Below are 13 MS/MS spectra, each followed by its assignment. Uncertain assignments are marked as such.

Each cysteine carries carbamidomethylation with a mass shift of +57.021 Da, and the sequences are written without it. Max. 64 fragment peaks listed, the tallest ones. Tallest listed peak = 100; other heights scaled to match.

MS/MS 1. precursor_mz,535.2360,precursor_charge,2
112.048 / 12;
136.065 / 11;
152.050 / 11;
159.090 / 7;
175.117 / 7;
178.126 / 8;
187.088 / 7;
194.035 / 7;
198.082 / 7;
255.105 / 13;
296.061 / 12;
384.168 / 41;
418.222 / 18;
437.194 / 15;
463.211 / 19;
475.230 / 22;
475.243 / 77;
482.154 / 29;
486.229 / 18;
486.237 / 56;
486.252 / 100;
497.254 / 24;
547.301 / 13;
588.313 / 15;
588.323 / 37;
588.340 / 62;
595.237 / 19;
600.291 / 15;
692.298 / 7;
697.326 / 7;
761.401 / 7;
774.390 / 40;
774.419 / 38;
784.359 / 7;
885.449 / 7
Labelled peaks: 159.090 = imm W, 175.117 = y1, 296.061 = b2, 384.168 = b3-98, 418.222 = y3, 475.243 = y4, 486.252 = precursor-98^2, 497.254 = b4-98, 588.323 = y5, 595.237 = b4, 774.419 = y6, 885.449 = y7-17
Shortlist: {"S(+79.97)QWLGGWR": "99%"}
Theoretical neutral mass: 1068.4542 Da | Error: +3.0 ppm | Matched intensity: 49% | Bonds covered: 5 of 7 | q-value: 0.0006 | Protein: Ribosome modulation factor (rmf, P0AFW3) | Protein positions: 38-45

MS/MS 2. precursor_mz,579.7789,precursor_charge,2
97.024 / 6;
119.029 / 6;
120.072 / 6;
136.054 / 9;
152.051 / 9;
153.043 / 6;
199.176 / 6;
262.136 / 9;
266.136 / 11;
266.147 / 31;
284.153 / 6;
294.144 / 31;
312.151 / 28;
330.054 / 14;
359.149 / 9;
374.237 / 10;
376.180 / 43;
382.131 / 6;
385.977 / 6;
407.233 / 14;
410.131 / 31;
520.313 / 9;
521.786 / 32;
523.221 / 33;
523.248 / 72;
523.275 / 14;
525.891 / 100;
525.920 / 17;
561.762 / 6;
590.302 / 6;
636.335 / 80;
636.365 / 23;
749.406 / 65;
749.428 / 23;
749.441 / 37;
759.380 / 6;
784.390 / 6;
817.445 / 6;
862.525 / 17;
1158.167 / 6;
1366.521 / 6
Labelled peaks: 262.136 = y2, 312.151 = b3-98, 359.149 = y3-17, 376.180 = y3, 382.131 = a3, 410.131 = b3, 523.221 = b4, 523.248 = y4, 636.335 = y5, 749.428 = y6
Shortlist: {"(+42.01)-SS(+79.97)LLLFNDK": "55%", "(+42.01)-S(+79.97)SLLLFNDK": "45%"}
Protein: Pyridoxine/pyridoxal/pyridoxamine kinase (pdxK, Q8XBL0) | Protein positions: 2-10

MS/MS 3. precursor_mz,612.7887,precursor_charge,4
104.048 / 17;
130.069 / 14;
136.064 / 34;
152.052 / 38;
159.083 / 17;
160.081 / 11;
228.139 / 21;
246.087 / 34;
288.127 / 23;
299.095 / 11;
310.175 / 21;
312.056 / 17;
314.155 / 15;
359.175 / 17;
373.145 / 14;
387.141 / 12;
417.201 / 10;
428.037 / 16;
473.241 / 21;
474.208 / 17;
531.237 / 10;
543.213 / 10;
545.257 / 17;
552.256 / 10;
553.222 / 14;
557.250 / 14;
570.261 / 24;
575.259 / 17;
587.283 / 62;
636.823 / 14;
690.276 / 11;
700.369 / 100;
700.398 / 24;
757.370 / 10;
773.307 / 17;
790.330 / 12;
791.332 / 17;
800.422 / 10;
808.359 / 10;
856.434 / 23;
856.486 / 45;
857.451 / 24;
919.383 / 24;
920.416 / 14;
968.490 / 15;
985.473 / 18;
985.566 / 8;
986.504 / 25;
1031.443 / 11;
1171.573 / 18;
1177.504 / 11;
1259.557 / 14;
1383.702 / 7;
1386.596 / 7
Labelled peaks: 246.087 = b2, 310.175 = y2, 359.175 = b3, 473.241 = y3, 474.208 = b4, 570.261 = y4-17, 575.259 = b5, 587.283 = y4, 636.823 = y10^2, 690.276 = b6, 700.369 = y5, 773.307 = b7-18, 791.332 = b7, 919.383 = b8, 968.490 = y8-17, 1171.573 = y9, 1259.557 = b11-18
Shortlist: {"MNIDTDTQWATWEGVLNYYK": "99%"}
Theoretical neutral mass: 2447.1104 Da | Error: +6.3 ppm | Matched intensity: 42% | Bonds covered: 13 of 19 | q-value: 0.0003 | Protein: Fructose-bisphosphate aldolase class 2 (fbaA, P0AB72) | Protein positions: 286-305

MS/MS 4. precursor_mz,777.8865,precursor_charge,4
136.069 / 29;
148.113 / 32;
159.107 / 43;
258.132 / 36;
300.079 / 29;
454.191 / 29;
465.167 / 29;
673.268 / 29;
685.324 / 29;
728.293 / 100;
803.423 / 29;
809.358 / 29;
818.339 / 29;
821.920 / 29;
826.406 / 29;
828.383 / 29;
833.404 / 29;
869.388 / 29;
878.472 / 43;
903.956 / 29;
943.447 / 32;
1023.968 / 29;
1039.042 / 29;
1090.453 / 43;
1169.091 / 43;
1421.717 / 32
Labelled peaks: 685.324 = b7, 803.423 = y7, 821.920 = y15^2, 869.388 = b9, 878.472 = y16^2, 1023.968 = b19-18^2, 1039.042 = y19^2, 1169.091 = y21^2
Shortlist: {"SVDPNTASPYASYLQYGHIAGIDEILEGK": "90%"}
Theoretical neutral mass: 3107.5088 Da | Error: +2.6 ppm | Matched intensity: 29% | Bonds covered: 7 of 28 | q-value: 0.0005 | Protein: Periplasmic oligopeptide-binding protein OppA (oppA, P23843) | Protein positions: 126-154

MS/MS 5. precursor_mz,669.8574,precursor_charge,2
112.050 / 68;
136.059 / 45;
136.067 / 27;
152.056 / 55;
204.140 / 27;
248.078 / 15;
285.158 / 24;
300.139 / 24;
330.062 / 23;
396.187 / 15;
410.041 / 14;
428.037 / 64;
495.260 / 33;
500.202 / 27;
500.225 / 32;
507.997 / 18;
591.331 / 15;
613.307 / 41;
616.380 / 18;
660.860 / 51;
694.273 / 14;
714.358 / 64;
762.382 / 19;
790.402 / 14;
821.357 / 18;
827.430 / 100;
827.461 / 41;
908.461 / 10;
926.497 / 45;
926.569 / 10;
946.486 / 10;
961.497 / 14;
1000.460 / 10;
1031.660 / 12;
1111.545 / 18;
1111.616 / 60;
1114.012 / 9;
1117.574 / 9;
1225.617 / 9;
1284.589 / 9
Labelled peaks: 396.187 = y3-17, 495.260 = y4-17, 613.307 = y10^2, 660.860 = precursor-18^2, 827.430 = b7, 926.497 = b8, 1225.617 = y10
Shortlist: {"LDYPQPIVEHK": "85%"}
Theoretical neutral mass: 1337.6980 Da | Error: +1.7 ppm | Matched intensity: 26% | Bonds covered: 3 of 10 | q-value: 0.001 | Protein: Deoxyribodipyrimidine photo-lyase (phrB, P00914) | Protein positions: 445-455

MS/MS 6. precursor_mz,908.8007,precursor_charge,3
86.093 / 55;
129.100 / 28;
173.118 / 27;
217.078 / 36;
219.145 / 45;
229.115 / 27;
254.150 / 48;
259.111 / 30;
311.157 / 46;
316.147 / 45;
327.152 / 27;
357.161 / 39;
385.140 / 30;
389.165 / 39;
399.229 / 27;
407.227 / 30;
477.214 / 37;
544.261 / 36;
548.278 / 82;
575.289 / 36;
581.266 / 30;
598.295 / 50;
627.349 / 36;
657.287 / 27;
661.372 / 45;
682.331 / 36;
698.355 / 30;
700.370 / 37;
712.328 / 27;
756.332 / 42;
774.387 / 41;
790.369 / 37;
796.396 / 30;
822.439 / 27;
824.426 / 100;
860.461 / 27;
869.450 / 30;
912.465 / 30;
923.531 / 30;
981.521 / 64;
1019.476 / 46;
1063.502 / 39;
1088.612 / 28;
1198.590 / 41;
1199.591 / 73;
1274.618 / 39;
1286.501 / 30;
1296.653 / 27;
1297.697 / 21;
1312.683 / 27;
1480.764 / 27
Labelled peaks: 316.147 = b3, 544.261 = b5, 548.278 = y5, 824.426 = y7, 1198.590 = y11, 1480.764 = y14-17
Shortlist: {"SEVVEGVIVEEGSVISMGVYIGQSTR": "90%"}
Theoretical neutral mass: 2723.3688 Da | Error: +4.2 ppm | Matched intensity: 17% | Bonds covered: 5 of 25 | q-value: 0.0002 | Protein: 2,3,4,5-tetrahydropyridine-2,6-dicarboxylate N-succinyltransferase (dapD, Q8X8Y7) | Protein positions: 188-213

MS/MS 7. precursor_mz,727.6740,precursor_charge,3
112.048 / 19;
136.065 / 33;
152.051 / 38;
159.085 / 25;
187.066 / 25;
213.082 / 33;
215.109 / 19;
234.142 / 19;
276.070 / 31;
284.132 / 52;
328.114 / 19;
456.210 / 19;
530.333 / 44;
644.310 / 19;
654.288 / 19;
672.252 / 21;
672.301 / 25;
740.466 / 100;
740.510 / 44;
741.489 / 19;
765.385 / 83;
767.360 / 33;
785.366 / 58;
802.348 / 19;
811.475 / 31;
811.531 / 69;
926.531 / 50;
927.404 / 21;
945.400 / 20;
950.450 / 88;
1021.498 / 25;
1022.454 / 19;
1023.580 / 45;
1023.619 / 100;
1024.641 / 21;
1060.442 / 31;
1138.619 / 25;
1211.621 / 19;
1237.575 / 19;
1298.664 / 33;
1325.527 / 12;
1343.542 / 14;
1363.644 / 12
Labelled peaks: 328.114 = internal-DPD, 456.210 = b5-98, 530.333 = y4, 740.466 = y6, 785.366 = b8-98, 926.531 = y8, 945.400 = b9-98, 1023.580 = y9, 1060.442 = b10-98, 1138.619 = y10, 1298.664 = y11, 1343.542 = b13-98
Shortlist: {"DVTT(+79.97)GDTLCDPDAPIILER": "45%", "DVT(+79.97)TGDTLCDPDAPIILER": "30%", "DVTTGDT(+79.97)LCDPDAPIILER": "15%"}
Protein: Elongation factor G (fusA, P0A6N0) | Protein positions: 390-408

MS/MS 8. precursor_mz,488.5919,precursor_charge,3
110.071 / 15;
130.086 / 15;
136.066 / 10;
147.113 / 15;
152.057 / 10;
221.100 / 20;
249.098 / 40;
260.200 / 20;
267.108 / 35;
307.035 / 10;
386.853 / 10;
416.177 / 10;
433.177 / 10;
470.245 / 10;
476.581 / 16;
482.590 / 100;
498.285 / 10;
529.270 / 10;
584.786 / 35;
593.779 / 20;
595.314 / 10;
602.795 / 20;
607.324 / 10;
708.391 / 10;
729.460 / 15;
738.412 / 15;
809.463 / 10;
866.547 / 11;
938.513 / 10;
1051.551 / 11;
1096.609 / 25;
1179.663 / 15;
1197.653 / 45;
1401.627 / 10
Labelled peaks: 110.071 = imm H, 130.086 = y1-17, 147.113 = y1, 249.098 = b2-18, 260.200 = y2, 267.108 = b2, 482.590 = precursor-18^3, 498.285 = y8^2, 529.270 = b9-18^2, 593.779 = b10-18^2, 602.795 = b10^2, 729.460 = y6, 1096.609 = y9, 1179.663 = y10-18, 1197.653 = y10
Shortlist: {"EHTTEHLRAELK": "99%"}
Theoretical neutral mass: 1462.7528 Da | Error: +0.7 ppm | Matched intensity: 63% | Bonds covered: 6 of 11 | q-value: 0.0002 | Protein: Uncharacterized protein YqjD (yqjD, P64583) | Protein positions: 4-15

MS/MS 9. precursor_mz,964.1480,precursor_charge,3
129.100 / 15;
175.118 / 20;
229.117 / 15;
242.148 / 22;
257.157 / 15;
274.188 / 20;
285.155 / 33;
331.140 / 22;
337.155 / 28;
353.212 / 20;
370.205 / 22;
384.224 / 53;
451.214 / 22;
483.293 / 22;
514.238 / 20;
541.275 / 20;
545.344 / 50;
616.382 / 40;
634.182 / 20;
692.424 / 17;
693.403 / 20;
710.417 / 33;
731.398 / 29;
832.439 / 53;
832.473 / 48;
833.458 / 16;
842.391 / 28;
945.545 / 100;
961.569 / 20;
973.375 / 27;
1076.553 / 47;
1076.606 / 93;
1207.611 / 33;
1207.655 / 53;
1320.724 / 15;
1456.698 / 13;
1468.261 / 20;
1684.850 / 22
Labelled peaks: 175.118 = y1, 242.148 = internal-QI, 257.157 = a3, 274.188 = y2, 285.155 = b3, 384.224 = b4, 483.293 = b5, 545.344 = y5, 616.382 = y6, 693.403 = b8-17, 710.417 = b8, 731.398 = y7, 832.439 = y8, 945.545 = y9, 1207.611 = y11, 1320.724 = y12
Shortlist: {"NGLVVGAVQVDDCDQIMMITDAGTLVR": "99%"}
Theoretical neutral mass: 2889.4035 Da | Error: +6.5 ppm | Matched intensity: 48% | Bonds covered: 13 of 26 | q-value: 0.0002 | Protein: DNA gyrase subunit A (gyrA, P0AES4) | Protein positions: 780-806

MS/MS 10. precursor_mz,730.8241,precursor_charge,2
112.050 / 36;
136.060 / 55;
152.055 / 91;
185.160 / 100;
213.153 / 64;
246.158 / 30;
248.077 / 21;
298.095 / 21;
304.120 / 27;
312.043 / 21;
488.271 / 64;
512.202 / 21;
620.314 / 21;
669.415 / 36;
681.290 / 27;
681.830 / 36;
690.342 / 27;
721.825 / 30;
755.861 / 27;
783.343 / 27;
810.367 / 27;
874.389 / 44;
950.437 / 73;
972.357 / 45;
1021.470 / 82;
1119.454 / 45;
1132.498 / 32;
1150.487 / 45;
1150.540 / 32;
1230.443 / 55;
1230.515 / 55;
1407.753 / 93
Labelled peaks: 246.158 = y2, 681.290 = y11^2, 681.830 = precursor-98^2, 690.342 = y6, 721.825 = precursor-18^2, 874.389 = y8-98, 972.357 = y8, 1021.470 = y9-98, 1119.454 = y9, 1150.487 = y10-98, 1230.443 = y10-18
Shortlist: {"VIEFS(+79.97)DDSIEAR": "90%", "VIEFSDDS(+79.97)IEAR": "10%"}
Theoretical neutral mass: 1459.6232 Da | Error: +7.1 ppm | Matched intensity: 33% | Bonds covered: 5 of 11 | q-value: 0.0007 | Protein: Ferric uptake regulation protein (fur, P0A9B1) | Protein positions: 99-110

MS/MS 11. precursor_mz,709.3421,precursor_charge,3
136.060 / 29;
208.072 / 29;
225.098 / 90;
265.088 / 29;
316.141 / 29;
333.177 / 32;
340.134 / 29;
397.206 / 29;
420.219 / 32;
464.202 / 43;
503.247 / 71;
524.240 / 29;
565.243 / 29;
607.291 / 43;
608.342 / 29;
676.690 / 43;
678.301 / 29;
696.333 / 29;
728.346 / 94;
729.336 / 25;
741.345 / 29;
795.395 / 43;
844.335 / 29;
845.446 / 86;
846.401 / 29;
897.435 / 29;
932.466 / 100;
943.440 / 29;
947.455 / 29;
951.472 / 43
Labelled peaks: 225.098 = b2, 333.177 = y3, 503.247 = y5-98, 524.240 = b5, 607.291 = b6-18, 676.690 = precursor-98^3, 696.333 = b7, 795.395 = b8, 844.335 = y7, 845.446 = y8-98, 897.435 = b17^2, 932.466 = y9-98, 951.472 = y18^2
Shortlist: {"SHDALTAVTSLSVDKTS(+79.97)GEK": "75%", "SHDALTAVTSLSVDKT(+79.97)SGEK": "15%"}
Protein: Large ribosomal subunit protein bL32 (rpmF, P0A7N5) | Protein positions: 18-37

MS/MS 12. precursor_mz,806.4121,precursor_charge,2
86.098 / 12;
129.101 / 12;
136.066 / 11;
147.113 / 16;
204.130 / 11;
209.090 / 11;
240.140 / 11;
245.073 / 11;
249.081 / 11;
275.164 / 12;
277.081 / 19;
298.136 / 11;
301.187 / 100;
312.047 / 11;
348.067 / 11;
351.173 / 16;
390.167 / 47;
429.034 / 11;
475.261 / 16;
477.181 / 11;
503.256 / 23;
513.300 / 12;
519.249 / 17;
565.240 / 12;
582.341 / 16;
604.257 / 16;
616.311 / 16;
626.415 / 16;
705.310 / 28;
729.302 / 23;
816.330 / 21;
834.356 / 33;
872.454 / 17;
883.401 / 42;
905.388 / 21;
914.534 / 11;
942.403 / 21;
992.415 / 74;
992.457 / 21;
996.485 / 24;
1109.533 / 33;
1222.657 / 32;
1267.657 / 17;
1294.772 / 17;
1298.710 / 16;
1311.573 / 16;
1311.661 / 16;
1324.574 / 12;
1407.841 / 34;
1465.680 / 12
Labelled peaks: 86.098 = imm L/I, 129.101 = y1-18, 147.113 = y1, 204.130 = y2, 277.081 = b2, 301.187 = y3, 390.167 = b3, 475.261 = a4, 503.256 = b4, 883.401 = y8, 996.485 = y9, 1222.657 = y11, 1465.680 = b13
Shortlist: {"M(+15.99)ELLLLSNS(+79.97)TLPGK": "50%", "M(+15.99)ELLLLSNST(+79.97)LPGK": "30%", "M(+15.99)ELLLLS(+79.97)NSTLPGK": "15%"}
Protein: Peptidase E (pepE, P0A7C7) | Protein positions: 1-14

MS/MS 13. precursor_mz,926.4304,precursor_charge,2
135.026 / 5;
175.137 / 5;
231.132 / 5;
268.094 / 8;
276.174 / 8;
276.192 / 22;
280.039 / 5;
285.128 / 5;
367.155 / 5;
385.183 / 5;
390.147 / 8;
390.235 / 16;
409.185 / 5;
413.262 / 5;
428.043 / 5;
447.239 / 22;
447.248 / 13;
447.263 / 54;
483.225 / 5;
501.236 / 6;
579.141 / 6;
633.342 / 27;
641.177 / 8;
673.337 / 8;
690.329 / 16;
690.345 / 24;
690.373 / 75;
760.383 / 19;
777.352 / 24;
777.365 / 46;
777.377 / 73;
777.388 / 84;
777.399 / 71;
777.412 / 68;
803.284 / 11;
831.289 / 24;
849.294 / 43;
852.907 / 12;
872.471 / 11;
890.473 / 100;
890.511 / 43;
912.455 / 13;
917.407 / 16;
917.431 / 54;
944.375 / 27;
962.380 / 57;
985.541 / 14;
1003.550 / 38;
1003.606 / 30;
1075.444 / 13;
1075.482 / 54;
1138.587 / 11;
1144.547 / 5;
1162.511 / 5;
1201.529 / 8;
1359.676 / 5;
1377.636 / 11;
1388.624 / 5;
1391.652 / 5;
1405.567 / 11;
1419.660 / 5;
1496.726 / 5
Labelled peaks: 690.329 = b6, 777.365 = b7, 777.388 = y6-98, 917.407 = precursor-18^2, 1075.482 = y8, 1162.511 = y9
Shortlist: {"LLM(+15.99)QGMSVTEIS(+79.97)QYR": "35%", "LLMQGM(+15.99)SVT(+79.97)EISQYR": "15%", "LLM(+15.99)QGMSVTEISQY(+79.97)R": "5%"}

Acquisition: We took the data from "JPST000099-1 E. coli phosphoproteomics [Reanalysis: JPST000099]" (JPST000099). Origin (species): Escherichia coli. Peptides were generated by digestion with trypsin. Instrument of acquisition: TripleTOF 5600.